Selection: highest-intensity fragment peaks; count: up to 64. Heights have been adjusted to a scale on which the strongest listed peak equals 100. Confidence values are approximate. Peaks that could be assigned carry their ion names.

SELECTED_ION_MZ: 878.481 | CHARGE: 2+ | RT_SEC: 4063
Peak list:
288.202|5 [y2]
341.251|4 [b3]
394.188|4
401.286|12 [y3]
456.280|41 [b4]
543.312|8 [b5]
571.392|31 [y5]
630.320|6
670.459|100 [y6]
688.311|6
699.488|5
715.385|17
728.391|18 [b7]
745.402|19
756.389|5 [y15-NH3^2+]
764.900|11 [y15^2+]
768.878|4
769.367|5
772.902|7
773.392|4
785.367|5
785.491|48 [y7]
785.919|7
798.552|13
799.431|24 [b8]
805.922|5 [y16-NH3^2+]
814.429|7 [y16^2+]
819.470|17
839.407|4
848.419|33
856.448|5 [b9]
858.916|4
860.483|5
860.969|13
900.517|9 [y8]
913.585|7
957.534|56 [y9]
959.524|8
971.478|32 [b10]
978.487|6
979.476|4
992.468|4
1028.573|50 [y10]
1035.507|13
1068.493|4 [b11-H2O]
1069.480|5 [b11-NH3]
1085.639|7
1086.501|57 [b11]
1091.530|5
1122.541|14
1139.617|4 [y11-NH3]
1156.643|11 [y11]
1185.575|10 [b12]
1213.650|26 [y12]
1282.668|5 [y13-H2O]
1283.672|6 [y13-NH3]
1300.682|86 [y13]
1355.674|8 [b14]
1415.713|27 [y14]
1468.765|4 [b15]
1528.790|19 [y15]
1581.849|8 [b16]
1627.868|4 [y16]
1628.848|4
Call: KVLDSGQAGDN(deam)VGLLLR
How sure: confident, 99%
Molecular formula: C75H130N22O26; Matched intensity: 75%; Bonds covered: 15 of 16; Stretches of unproven order: G13-L14

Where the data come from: Digestion: trypsin. Fragmentation: CID; instrument: LTQ Orbitrap Velos.